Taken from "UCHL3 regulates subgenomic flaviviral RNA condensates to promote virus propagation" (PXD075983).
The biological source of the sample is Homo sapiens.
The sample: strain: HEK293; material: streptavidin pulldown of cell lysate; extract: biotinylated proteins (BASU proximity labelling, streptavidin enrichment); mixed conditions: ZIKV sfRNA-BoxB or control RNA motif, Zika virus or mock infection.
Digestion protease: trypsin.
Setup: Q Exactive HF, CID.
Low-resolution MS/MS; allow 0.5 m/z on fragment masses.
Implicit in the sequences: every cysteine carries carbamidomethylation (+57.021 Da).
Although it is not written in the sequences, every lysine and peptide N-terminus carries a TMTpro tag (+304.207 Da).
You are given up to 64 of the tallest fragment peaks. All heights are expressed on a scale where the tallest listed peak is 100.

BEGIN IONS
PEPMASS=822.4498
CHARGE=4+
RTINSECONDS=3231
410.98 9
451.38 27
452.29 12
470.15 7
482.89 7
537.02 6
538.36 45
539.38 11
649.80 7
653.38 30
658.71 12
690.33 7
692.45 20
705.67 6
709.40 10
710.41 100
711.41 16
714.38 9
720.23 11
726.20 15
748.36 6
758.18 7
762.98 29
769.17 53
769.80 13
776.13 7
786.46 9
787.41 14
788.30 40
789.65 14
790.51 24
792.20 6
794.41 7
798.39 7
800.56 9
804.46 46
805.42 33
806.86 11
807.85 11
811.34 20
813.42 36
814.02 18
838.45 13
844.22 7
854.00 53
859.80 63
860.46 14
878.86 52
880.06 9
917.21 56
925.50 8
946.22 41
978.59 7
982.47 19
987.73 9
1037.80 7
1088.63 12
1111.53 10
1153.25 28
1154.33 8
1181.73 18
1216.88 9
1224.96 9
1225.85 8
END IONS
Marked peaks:
451.38	y_1
538.36	y_2
653.38	y_3
710.41	y_4
838.45	y_5
925.50	y_6
982.47	y_7
1111.53	y_8
714.38	b_4(2+)
758.18	b_5(2+)
844.22	b_7(2+)
987.73	b_10(2+)
1088.63	b_12(2+)
1153.25	b_13(2+)
769.17	b_13(3+)
1181.73	b_14(2+)
788.30	b_14(3+)
859.80	b_16(3+)
878.86	b_17(3+)
917.21	b_18(3+)
946.22	b_19(3+)
978.59	b_10-18(2+)
692.45	y_4-18 or b_11(3+)
539.38	y_2 M+1
711.41	y_4 M+1
Candidate: KKEESTAASETTEGSQGDSK
Conf.: secure, 99%
Modifications: only the fixed ones
Chemical formula: C113[13C]28H236N28[15N]8O51
Theoretical neutral mass: 3285.7682 Da
Intensity explained: 56%
Backbone bonds with an ion: 12 of 19
Species: Homo sapiens
Order taken from the database: K1-E4, T6-A7, A8-E10